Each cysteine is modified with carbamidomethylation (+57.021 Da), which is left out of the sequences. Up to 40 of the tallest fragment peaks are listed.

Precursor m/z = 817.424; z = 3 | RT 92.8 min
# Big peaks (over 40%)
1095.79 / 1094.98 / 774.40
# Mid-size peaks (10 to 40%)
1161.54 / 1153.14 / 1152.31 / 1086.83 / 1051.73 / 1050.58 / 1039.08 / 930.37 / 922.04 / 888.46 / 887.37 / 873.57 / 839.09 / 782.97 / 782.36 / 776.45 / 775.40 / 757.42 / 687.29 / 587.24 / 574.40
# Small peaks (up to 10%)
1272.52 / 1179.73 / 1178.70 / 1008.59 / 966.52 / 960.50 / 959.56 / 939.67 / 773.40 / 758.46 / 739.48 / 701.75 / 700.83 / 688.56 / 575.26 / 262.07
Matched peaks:
262.07  y2 +NE
574.40  y5 +KAL
687.29  y6 +I
774.40  y7 +S
887.37  y8 +I
1050.58  y9 +Y
1178.70  y10 +Q
1008.59  y18++
587.24  b11++
1272.52  b12 +V
700.83  b13++ +Q
782.36  b14++ +Y
839.09  b15++ +I
1094.98  b20++
1152.31  b21++ +N
757.42  y7-NH3
1161.54  y10-NH3
773.40  b14-H2O++
873.57  b8 or b16-H2O++
575.26  y5 isotope
758.46  y7-NH3 isotope
775.40  y7 isotope
888.46  y8 isotope
1051.73  y9 isotope
Rank 1: VDGYVKNPANDVQYISIKALNE (prob. 99%)
Modified residues: none; Elemental formula: C109H172N28O36; Intensity explained: 63%; Bonds covered: 10 of 21; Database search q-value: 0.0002; Source protein: Eukaryotic translation initiation factor 3 subunit D (moe1, O94236); Species: Schizosaccharomyces pombe

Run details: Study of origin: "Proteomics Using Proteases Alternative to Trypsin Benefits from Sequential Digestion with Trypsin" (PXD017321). Species of origin: Schizosaccharomyces pombe OY26. Sample details: strain: oy26; material: whole cell lysate; extract: in-gel digest with GluC. The digesting enzyme was Glu-C. Fragmentation by CID; spectra measured on LTQ Orbitrap Elite. Fragment m/z values are accurate only to about 0.5.